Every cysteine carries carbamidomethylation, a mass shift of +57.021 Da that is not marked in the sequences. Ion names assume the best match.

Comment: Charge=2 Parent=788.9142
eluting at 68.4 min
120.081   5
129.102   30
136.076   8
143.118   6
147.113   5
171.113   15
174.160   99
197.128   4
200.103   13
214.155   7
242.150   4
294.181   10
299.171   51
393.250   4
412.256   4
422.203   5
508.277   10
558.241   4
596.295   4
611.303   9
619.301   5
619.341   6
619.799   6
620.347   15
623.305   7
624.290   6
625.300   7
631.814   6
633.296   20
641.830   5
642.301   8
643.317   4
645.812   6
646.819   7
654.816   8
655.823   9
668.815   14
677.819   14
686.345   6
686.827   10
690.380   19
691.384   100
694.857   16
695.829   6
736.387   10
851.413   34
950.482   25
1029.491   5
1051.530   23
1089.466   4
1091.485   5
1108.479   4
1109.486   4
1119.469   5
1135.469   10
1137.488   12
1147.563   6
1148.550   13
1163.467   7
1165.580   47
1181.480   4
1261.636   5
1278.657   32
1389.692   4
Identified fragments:
- 147.113: y1
- 294.181: y2
- 393.250: y3
- 508.277: y4
- 623.305: y5
- 736.387: y6
- 851.413: y7
- 950.482: y8
- 1051.530: y9
- 1165.580: y10
- 1278.657: y11
- 171.113: b2
- 299.171: b3
- 412.256: b4
- 129.102: y1-H2O
- 1147.563: y10-H2O
- 1148.550: y10-NH3
- 1261.636: y11-NH3
- 1389.692: y12-NH3
- 694.857: y12-H2O^2
- 143.118: a2
- 120.081: immonium F
Sequence: VAQINTVDLDDVFK, very high, 99%
Modified residues: none; Chemical formula: C70H113N17O24; Mass error: -0.4 ppm; Explained intensity: 42%; Measured neutral mass: 1575.814 Da; Order taken from the database: V1-A2

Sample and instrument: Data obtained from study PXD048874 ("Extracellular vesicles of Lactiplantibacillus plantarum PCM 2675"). Sample details: organism: Lactiplantibacillus plantarum; strain: PCM 2675; material: extracellular vesicles; medium: MRS agar. Cleaved with trypsin. The mass spectrometer used for acquisition was Q Exactive HF.